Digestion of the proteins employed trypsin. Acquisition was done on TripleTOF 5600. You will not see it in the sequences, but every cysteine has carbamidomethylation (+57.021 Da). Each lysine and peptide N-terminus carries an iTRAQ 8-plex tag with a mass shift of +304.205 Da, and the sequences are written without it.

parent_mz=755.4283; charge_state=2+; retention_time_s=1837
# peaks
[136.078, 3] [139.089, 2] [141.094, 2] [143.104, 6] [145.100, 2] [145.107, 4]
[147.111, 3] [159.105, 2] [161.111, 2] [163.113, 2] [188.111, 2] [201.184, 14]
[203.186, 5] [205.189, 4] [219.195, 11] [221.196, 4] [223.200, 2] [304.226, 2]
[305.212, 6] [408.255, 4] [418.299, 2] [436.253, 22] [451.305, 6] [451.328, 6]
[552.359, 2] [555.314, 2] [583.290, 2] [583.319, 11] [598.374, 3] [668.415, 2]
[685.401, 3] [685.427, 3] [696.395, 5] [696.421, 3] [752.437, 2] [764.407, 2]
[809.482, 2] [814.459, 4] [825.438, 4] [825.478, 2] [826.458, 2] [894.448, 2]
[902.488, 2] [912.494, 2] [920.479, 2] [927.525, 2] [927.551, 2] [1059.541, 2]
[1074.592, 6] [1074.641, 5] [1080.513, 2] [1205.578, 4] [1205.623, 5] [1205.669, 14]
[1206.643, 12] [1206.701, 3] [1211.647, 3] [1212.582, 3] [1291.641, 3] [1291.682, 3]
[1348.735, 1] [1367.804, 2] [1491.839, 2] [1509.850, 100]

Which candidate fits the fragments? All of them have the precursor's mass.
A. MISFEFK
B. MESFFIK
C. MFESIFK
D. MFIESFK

MFIESFK, option D. The b and y ion matches total 4 for A, 3 for B, 6 for C and 10 for D.

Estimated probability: 0.99
Fragment annotation:
m/z 1509.850: parent
m/z 436.253: b1
m/z 583.319: b2
m/z 305.212: tag ion
m/z 1074.592: y6
m/z 696.395: b3
m/z 825.438: b4
m/z 408.255: a1
m/z 814.459: y4
m/z 685.427: y3
m/z 927.551: y5
m/z 668.415: a3
m/z 912.494: b5
m/z 1059.541: b6